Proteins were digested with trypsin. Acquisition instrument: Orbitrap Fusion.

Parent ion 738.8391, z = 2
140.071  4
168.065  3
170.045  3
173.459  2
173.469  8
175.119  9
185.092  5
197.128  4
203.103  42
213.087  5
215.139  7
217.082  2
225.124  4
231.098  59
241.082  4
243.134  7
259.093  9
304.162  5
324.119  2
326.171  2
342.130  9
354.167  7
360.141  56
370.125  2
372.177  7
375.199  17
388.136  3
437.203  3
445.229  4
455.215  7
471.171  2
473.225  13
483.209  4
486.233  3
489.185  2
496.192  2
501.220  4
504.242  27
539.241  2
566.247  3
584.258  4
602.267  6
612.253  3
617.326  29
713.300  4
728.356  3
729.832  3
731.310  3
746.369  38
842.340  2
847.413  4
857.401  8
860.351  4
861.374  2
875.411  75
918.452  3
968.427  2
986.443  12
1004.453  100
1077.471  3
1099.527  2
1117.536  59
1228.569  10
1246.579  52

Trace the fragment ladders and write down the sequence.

Precursor (2+) at m/z 738.8391: neutral mass 1475.664 Da.

y series, reading in from the C-terminus, initial value water plus a proton (19.018):
y1 175.119: +156.101 = R
y2 304.162: +129.043 = E
y3 375.199: +71.037 = A
y4 504.242: +129.043 = E
y5 617.326: +113.084 = L/I
y6 746.369: +129.043 = E
y7 875.411: +129.042 = E
y8 1004.453: +129.042 = E
y9 1117.536: +113.083 = L/I
y10 1246.579: +129.043 = E
Gap between the last y ion and the whole peptide (MH+): 230.09 = a mass that would fit E + T, or M + V

In the b series, reading runs from the N-terminus and begins at a proton (1.007):
b2 231.098: +230.091 = a mass that would fit E + T, or M + V
b3 360.141: +129.043 = E
b4 473.225: +113.084 = L/I
b5 602.267: +129.042 = E
b6 731.310: +129.043 = E
b7 860.351: +129.041 = E

These steps get as far as <230.091>ELEEELEAER, leaving the gaps open. Leu and Ile weigh the same, so both are written L.

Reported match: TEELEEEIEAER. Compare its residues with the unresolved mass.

230.091: TE, 230.090 by calculation
Peptide mass: 1475.663 Da (calculated).

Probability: 0.99
Identified fragments:
- y1, 175.119
- a2, 203.103
- b2-18, 213.087
- int(EL-28), 215.139
- int(EL-18), 225.124
- b2, 231.098
- int(EE-18), 241.082
- int(EL), 243.134
- int(EE), 259.093
- y2, 304.162
- b3-18, 342.130
- int(EEL-18), 354.167
- b3, 360.141
- int(EEE-18), 370.125
- int(EEL), 372.177
- y3, 375.199
- int(EEE), 388.136
- a4, 445.229
- b4-18, 455.215
- b4, 473.225
- y4-18, 486.233
- int(EELE), 501.220
- y4, 504.242
- b5-18, 584.258
- b5, 602.267
- y5, 617.326
- b6-18, 713.300
- y6-18, 728.356
- prec-18(2+), 729.832
- b6, 731.310
- y6, 746.369
- b7-18, 842.340
- y7-18, 857.401
- b7, 860.351
- y7, 875.411
- y8-18, 986.443
- y8, 1004.453
- y9-18, 1099.527
- y9, 1117.536
- y10-18, 1228.569
- y10, 1246.579